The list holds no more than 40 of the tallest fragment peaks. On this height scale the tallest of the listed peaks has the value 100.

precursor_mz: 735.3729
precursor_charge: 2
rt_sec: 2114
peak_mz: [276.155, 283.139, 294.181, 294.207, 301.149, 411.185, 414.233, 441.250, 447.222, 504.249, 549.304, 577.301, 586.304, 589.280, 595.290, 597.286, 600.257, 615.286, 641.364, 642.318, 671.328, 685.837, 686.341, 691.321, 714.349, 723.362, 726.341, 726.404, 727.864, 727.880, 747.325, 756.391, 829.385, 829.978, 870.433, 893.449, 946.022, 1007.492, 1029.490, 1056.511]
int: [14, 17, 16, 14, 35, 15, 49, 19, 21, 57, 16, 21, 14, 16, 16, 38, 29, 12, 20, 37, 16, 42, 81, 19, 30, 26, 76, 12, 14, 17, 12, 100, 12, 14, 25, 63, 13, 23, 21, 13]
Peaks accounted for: y2 at 294.18 | y3 at 441.25 | y5 at 641.36 | y10++ at 642.32 | y11++ at 685.84 | b7 at 829.39 | b9 at 1029.49
Likeliest peptide: VSDLYHNSLFFK [0.90]
Formula: C70H100N16O19; Monoisotopic mass: 1468.7351 Da; Cleavages seen: 5 of 11; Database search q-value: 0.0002; Precursor neutral mass: 1468.731 Da; Order taken from the database: D3-N7, S8-L9, F11-K12

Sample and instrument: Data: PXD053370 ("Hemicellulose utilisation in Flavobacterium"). Species sampled: Flavobacterium sp. F52. Conditions of this sample: material: whole cells; medium: minimal A medium with glucose. Protein digestion was performed with trypsin. The mass spectrometer used for acquisition was Orbitrap Fusion.